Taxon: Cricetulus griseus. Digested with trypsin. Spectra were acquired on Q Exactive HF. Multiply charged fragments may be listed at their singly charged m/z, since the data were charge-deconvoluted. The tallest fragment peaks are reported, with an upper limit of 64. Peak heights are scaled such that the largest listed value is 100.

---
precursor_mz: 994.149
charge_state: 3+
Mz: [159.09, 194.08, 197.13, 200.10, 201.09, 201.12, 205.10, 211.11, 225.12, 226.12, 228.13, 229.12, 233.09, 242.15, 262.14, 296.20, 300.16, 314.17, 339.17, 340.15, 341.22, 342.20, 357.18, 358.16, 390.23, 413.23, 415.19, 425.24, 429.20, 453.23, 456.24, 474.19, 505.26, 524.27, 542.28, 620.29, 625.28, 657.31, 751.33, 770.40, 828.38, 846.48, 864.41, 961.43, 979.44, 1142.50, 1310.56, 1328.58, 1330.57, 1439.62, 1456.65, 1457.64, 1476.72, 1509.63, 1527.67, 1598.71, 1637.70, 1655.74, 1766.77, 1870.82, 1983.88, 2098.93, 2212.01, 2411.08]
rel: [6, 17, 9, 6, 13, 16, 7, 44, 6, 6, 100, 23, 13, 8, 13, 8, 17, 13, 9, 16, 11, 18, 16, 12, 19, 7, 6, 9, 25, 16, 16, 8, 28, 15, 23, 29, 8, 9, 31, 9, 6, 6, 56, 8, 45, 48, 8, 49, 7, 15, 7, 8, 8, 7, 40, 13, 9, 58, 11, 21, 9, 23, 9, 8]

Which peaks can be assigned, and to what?
| m/z | ion |
|---|---|
| 159.09 | immonium W |
| 200.10 | int AQ |
| 201.09 | int AE |
| 201.12 | int LS |
| 211.11 | b(2)-NH3 |
| 228.13 | b(2) |
| 229.12 | int LD |
| 242.15 | int QL |
| 262.14 | y(2) |
| 300.16 | int DLA |
| 314.17 | int LAE |
| 341.22 | b(3) |
| 342.20 | int LDL |
| 357.18 | int QLD |
| 390.23 | y(3) |
| 429.20 | int DLAE |
| 456.24 | b(4) |
| 505.26 | y(4) |
| 620.29 | y(5) |
| 751.33 | y(6) |
| 828.38 | y(14)^2 |
| 864.41 | y(7) |
| 961.43 | y(8)-H2O |
| 979.44 | y(8) |
| 1142.50 | y(9) |
| 1310.56 | y(10)-H2O |
| 1328.58 | y(10) |
| 1439.62 | y(11)-NH3 |
| 1456.65 | y(11) |
| 1527.67 | y(12) |
| 1598.71 | y(13) |
| 1655.74 | y(14) |
| 1766.77 | y(15)-NH3 |
| 1870.82 | y(16) |
| 2098.93 | y(18) |
| 2212.01 | y(19) |

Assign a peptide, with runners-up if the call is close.
VQLDLAEIDLSQGAAQWYDLMDDKDK
Posterior probability: 0.99
Other possibilities: none